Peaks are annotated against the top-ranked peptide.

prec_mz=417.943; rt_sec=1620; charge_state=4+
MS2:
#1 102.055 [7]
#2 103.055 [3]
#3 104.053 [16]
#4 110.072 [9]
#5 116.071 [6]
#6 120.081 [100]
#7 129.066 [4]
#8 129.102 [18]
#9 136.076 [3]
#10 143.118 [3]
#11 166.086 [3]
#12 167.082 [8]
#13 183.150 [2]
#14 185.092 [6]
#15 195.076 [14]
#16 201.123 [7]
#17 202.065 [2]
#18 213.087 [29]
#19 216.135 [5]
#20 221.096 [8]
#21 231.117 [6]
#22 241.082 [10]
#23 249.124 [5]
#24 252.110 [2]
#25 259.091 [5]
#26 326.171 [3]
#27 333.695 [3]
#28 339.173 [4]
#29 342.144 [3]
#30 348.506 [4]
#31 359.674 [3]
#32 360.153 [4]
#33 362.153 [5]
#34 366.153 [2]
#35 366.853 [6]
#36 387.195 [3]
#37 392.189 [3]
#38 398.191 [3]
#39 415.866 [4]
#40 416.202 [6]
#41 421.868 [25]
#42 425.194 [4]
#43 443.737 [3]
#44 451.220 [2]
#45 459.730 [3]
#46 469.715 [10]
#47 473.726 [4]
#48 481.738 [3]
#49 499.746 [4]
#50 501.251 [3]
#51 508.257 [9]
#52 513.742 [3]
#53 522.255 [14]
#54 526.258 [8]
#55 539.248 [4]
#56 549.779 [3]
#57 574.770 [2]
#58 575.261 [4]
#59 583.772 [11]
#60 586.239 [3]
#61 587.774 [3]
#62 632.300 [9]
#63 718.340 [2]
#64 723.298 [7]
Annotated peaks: 221.10 -> y2; 586.24 -> y5; 723.30 -> y6; 362.15 -> y6++; 469.72 -> y8++; 526.26 -> y9++; 583.77 -> y10++; 632.30 -> y11++; 421.87 -> y11+++; 259.09 -> b2; 473.73 -> b8++; 574.77 -> y10-H2O++; 575.26 -> y10-NH3++; 241.08 -> b2-H2O; 102.06 -> a1; 185.09 -> internal-PD-CO; 201.12 -> internal-LS; 213.09 -> internal-PD; 216.14 -> internal-SK; 252.11 -> internal-HN; 326.17 -> internal-PDL; 360.15 -> internal-FPD; 366.15 -> internal-HNN; 104.05 -> Imm-M; 110.07 -> Imm-H; 120.08 -> Imm-F
Peptide call: EEFPDLSKHNNHMA
Confidence in the match: 99%
Close rivals: none close
PTMs: none; Backbone bonds with an ion: 8 of 13; Protein: creatine kinase (C7ASM1); Precursor neutral mass: 1667.743 Da; Order taken from the database: S7-K8, N10-H12, M13-A14

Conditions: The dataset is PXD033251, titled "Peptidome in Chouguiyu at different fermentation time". The sample was taken from Siniperca chuatsi. Take into account that no protease digestion was applied to these peptides. The mass spectrometer used was Q Exactive HF, with HCD as the fragmentation method.